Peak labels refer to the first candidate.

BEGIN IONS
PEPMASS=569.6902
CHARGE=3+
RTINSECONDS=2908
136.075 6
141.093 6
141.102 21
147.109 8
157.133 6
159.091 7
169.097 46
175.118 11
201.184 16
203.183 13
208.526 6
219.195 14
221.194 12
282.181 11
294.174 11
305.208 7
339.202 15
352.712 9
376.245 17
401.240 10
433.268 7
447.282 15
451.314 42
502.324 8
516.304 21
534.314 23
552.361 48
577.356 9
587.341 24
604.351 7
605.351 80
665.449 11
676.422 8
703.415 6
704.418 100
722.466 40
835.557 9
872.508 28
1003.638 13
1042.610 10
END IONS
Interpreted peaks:
  451.314 y1 +K[iTRAQ8plex]
  552.361 y2 +T
  665.449 y3 +L
  722.466 y4 +G
  1003.638 y7 +PAL
  502.324 y7++
  376.245 b1 +[iTRAQ8plex]-A
  447.282 b2 +A
  534.314 b3 +S
  605.351 b4 +A
  704.418 b5 +V
  872.508 b7 +PA
  1042.610 b9 +LG
  516.304 b3-H2O
  587.341 b4-H2O
  577.356 a4
  676.422 a5
  141.102 PA-CO internal
  169.097 PA internal
  282.181 PAL internal
  339.202 AVPA internal
  305.208 tag ion
Ranking:
  [iTRAQ8plex]-AASAVPALGLTK[iTRAQ8plex], 99%
Modified residues: an iTRAQ 8-plex tag on the N-terminus and an iTRAQ 8-plex tag on K12; Theoretical neutral mass: 1706.0552 Da; Mass error: -3.7 ppm; Backbone bonds with an ion: 10 of 11; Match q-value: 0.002; Observed mass: 1706.049 Da

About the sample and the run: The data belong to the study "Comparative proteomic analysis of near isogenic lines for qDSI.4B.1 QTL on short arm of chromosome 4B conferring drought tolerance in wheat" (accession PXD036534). Sample origin: Triticum aestivum. Sample details: strain: near-isogenic line pair qDSI.4B.1-8; material: flag leaf; time: 7 days after anthesis; fraction: 8. Enzyme: trypsin. Acquisition was done on Q Exactive HF.